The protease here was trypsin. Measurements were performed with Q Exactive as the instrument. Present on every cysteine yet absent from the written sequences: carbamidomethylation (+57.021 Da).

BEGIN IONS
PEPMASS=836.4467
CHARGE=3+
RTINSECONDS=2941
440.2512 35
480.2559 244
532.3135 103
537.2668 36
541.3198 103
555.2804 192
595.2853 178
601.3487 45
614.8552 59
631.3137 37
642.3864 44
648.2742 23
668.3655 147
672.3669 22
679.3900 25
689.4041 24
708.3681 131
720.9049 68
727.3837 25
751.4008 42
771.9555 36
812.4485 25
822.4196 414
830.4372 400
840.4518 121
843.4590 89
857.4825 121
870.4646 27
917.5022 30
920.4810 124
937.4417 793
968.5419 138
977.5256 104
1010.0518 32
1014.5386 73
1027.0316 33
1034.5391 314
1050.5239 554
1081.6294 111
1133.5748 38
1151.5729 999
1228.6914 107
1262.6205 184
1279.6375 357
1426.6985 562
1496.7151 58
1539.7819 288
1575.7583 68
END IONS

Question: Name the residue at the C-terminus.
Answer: R, that is, arginine.

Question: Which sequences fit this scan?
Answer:
1. [Gln->pyro-Glu]-QSLKDLTAKLFQTIDNLDYAAR, probability 0.99

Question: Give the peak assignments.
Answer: y4 480.2559; y5 595.2853; y6 708.3681; y7 822.4196; y8 937.4417; y9 1050.5239; y10 1151.5729; y11 1279.6375; y12 1426.6985; y13 1539.7819; y16^2 920.4810; y18^2 1034.5391; b4 440.2512; b5 555.2804; b6 668.3655; b8 840.4518; b9 968.5419; b10 1081.6294; b10^2 541.3198; b11 1228.6914; b11^2 614.8552; b15^2 843.4590; b18^2 1014.5386; y10-H2O 1133.5748; y11-NH3 1262.6205; y11-H2O^2 631.3137; b5-H2O 537.2668; b7-H2O 751.4008; b10-H2O^2 532.3135; a8 812.4485; precursor-H2O^3 830.4372